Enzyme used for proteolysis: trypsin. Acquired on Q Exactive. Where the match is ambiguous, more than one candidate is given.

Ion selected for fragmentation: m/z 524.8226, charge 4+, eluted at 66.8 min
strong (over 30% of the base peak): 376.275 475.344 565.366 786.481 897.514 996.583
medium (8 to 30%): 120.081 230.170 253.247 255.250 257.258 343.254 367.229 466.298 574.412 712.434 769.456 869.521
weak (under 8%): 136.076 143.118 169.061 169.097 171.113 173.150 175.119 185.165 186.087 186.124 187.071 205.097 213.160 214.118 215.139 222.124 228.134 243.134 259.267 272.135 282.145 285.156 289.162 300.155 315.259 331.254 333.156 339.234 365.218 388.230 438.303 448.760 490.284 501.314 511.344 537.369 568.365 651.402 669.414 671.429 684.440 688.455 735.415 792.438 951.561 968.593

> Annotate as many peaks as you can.
immonium F = 120.081, internal GL-CO = 143.118, internal EG-H2O = 169.061, internal GL = 171.113, internal VI-CO = 185.165, internal GQ = 186.087, internal NV-CO = 186.124, internal EG = 187.071, internal FG = 205.097, internal VI = 213.160, internal NV = 214.118, internal IE-CO = 215.139, internal QV = 228.134, tag ion = 230.170, internal IE = 243.134, internal IEG-H2O = 282.145, internal GQV = 285.156, internal IEG = 300.155, internal FGQ = 333.156, a1 = 339.234, b1 = 367.229, y1 = 376.275, a2 = 438.303, b2 = 466.298, y2 = 475.344, b7-NH3(2+) = 490.284, a3 = 537.369, b3 = 565.366, y3 = 574.412, y4-NH3 = 671.429, a4 = 684.440, y4 = 688.455, b4 = 712.434, b5 = 769.456, a6 = 869.521, b6 = 897.514, a7 = 968.593, b7 = 996.583

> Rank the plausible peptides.
(+229.16)-HVVFGQVIEGLNVVK(+229.16) [0.99]

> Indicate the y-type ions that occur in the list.
y1, y2, y3 and y4.

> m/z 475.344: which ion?
It is y2 at m/z 475.344: the last 2 residues (VK), charge 1+.